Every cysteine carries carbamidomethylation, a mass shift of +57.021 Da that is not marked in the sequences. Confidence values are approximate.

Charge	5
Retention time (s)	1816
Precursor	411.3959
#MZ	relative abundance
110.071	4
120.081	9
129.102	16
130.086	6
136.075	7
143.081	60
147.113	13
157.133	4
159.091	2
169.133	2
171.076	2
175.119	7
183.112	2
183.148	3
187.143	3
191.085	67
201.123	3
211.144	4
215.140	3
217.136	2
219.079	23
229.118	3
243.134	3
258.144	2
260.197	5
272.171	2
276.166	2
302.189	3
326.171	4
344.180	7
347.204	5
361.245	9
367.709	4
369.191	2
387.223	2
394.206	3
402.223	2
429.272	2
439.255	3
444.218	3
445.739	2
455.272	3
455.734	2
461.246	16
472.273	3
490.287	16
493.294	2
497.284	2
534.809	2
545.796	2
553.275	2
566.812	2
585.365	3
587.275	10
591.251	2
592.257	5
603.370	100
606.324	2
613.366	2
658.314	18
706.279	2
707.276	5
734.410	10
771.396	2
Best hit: DSDSGLEQMSIGHHIRDR
Match confidence: 60%
Marked peaks: y1+ 175.119, y7++ 445.739, y9++ 545.796, immonium H 110.071

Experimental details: Species in the dataset: Homo sapiens and Mus musculus. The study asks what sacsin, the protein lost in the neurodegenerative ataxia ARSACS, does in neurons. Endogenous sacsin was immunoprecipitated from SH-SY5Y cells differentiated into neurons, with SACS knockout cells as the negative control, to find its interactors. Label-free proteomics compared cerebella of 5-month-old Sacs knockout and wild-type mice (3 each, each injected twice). Recorded for this sample: strain: C57BL/6; material: cerebellum; genotype: wild type; extract: whole tissue lysate (8 M urea); method: Orbitrap Exploris 480. The proteins had been digested by trypsin. Dissociation method: HCD.